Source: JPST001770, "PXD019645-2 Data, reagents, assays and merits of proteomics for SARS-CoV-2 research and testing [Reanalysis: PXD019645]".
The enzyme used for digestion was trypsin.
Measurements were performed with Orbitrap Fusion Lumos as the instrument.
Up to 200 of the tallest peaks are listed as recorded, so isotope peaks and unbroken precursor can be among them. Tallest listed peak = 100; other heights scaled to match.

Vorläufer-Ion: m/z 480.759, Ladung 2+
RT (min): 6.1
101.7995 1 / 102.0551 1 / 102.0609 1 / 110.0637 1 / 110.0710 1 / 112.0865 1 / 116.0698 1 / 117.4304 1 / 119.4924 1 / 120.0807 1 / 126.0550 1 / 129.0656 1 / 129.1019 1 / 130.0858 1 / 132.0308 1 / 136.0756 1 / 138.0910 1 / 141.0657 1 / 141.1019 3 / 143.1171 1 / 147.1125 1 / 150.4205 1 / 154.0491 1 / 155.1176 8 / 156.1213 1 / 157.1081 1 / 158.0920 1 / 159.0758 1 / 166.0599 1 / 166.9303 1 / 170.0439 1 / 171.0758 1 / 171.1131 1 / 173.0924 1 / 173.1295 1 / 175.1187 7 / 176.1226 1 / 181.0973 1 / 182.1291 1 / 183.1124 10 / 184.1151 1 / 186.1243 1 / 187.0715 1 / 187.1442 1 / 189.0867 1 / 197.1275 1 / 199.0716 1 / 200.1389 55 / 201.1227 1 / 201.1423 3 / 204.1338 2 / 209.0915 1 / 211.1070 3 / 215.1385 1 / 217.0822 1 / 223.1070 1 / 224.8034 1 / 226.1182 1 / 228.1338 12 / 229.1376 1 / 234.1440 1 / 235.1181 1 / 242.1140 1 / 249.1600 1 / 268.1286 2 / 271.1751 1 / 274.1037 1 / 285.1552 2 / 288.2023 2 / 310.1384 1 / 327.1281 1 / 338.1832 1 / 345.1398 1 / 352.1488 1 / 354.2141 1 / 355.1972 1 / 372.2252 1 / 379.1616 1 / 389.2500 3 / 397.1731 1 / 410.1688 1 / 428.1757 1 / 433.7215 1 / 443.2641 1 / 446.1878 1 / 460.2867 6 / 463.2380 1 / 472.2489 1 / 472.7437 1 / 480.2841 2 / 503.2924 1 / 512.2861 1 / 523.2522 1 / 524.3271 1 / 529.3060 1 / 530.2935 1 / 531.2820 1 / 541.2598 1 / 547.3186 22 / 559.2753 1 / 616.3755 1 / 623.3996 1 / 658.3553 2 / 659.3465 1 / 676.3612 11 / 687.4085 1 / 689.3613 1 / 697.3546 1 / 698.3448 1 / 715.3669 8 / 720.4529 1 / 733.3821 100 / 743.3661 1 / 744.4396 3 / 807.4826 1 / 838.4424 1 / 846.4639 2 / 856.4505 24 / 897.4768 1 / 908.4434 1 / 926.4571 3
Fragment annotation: 175.1187 y1+ +R, 288.2023 y2+ +L, 389.2500 y3+ +T, 460.2867 y4+ +A, 547.3186 y5+ +S, 676.3612 y6+ +E, 733.3821 y7+ +G, 846.4639 y8+ +L, 228.1338 b2+ +NL, 285.1552 b3+ +G, 157.1081 y1-H2O+, 158.0920 y1-NH3+, 271.1751 y2-NH3+, 372.2252 y3-NH3+, 443.2641 y4-NH3+, 529.3060 y5-H2O+, 530.2935 y5-NH3+, 658.3553 y6-H2O+, 715.3669 y7-H2O+, 211.1070 b2-NH3+, 268.1286 b3-NH3+, 397.1731 b4-NH3+, 200.1389 a2+, 472.2489 parent-NH3++, 141.0657 internal-SA-H2O, 143.1171 internal-LG-CO, 159.0758 internal-SA, 171.1131 internal-LG, 173.0924 internal-AT, 187.0715 internal-GE, 187.1442 internal-TL-CO, 189.0867 internal-ES-CO, 197.1275 internal-TL-H2O, 199.0716 internal-ES-H2O, 215.1385 internal-TL, 217.0822 internal-ES, 274.1037 internal-GES, 345.1398 internal-GESA, 102.0551 imm E, 112.0865 imm R-NH3, 176.1226 y1+ isotope, 201.1423 a2+ isotope, 229.1376 b2+ isotope
Best candidate: NLGESATLR
ID confidence: 99%
Competing matches: -
Elemental formula: C39H69N13O15 | Bonds covered: 8 of 8 | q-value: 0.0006 | Measured neutral mass: 959.503 Da